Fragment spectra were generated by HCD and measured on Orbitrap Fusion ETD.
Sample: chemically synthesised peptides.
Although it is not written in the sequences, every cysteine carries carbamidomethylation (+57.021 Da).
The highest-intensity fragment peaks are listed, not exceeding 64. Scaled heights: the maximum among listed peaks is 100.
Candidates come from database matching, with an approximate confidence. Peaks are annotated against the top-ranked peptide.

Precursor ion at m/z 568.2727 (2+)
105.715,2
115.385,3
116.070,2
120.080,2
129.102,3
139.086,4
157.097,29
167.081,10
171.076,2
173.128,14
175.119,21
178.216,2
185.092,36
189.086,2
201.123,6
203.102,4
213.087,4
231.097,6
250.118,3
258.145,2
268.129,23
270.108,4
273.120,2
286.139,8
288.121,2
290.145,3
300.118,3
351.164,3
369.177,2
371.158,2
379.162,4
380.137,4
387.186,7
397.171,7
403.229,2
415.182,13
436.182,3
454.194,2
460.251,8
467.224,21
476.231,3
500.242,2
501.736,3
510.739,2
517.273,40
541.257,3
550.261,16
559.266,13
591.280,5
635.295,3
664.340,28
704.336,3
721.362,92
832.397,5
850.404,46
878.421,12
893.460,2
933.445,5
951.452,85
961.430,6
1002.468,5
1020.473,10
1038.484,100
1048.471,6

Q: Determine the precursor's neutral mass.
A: 1134.531 Da, the result of (m/z minus 1.00728) times 2.

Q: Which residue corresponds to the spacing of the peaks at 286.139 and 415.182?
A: gap=129.043; residue=glutamate (E); residue mass=129.043

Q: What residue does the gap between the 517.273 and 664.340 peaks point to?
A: The residue matching the gap of 147.067 is phenylalanine (F), residue mass 147.068.

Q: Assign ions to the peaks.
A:
Imm-F	120.080
a2	157.097
b2-H2O	167.081
internal ST-H2O	171.076
y1	175.119
b2	185.092
internal ST	189.086
internal TE-CO	203.102
internal TE-H2O	213.087
internal TE	231.097
a3	258.145
b3-H2O	268.129
internal TEG-H2O	270.108
y2-NH3	273.120
b3	286.139
internal TEG	288.121
y2	290.145
a4	387.186
b4-H2O	397.171
y3	403.229
b4	415.182
b5-H2O	454.194
y4	460.251
y9-H2O^2+	467.224
y9^2+	476.231
y5-NH3	500.242
y10-H2O^2+	510.739
y5	517.273
precursor-H2O^2+	559.266
y6	664.340
y7-NH3	704.336
y7	721.362
y8-H2O	832.397
y8	850.404
y9-H2O	933.445
y9	951.452
b10	961.430
y10-H2O	1020.473
y10	1038.484

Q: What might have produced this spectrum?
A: PSTEGFGGLDR (99%)

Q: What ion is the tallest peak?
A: The peak at m/z 1038.484 is the ion y10, which here means the last 10 residues (STEGFGGLDR), charge 1+.

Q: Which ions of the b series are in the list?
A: b2, b3, b4 and b10.

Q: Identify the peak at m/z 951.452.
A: mz=951.452; ion=y9; description=the last 9 residues (TEGFGGLDR), charge 1+

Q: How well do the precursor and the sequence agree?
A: Calculated m/z: 568.2726; error: +0.3 ppm.